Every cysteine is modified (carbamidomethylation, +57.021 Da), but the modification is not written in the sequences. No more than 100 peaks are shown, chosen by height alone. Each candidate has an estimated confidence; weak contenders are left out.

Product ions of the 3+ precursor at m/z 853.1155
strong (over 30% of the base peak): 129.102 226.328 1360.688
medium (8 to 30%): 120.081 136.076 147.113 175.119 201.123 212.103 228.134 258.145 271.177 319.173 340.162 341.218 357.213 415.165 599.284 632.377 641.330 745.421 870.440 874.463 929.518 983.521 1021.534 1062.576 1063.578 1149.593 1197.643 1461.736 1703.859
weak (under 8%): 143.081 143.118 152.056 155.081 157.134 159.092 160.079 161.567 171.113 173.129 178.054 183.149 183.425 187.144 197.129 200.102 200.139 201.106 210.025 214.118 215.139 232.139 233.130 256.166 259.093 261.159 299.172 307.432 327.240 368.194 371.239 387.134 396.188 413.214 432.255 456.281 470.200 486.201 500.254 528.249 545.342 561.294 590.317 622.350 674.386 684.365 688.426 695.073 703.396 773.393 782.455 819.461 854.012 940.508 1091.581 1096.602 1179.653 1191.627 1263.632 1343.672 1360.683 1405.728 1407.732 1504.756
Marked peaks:
120.081: F immonium
175.119: y1
232.139: y2
258.145: b2
319.173: y3
327.240: internal KVV
340.162: internal PNQ
357.213: b3
415.165: internal PMAD
432.255: y4
456.281: b4
528.249: internal PMADI
545.342: y5
674.386: y6
745.421: y7
870.440: b8
874.463: y8
983.521: b9
1021.534: y9
1096.602: b10
1149.593: y10
1179.653: b11-H2O
1197.643: b11
1263.632: y11
1343.672: y12-NH3
1360.688: y12
1461.736: y13
ID: EKVVPMADIITPNQFEAELLSGR, 90%; else KEVVPMADIITPNQFEAELLSGR, 5%
The peaks leave doubt about the order of one residue pair.
Formula: C113H185N29O36S | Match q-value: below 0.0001 | Observed mass: 2556.325 Da | Residues the ladder does not order: E1-K2, P5-D8
Likely also present: AAGVNVEPFWPGLFAK, 2+, precursor 851.95. Ions: b2 143.081, y1 147.113, b3 200.102, b4 299.172, b5 413.214, y6 632.377, b7 641.330, y9 1062.576, y10 1191.627

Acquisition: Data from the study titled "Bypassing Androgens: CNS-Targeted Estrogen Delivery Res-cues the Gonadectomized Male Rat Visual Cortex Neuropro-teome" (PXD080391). Sample species: Rattus norvegicus. Sample conditions: strain: Brown Norway; material: visual cortex. The protein sample was treated with trypsin for digestion. These spectra were measured on Orbitrap Exploris 480.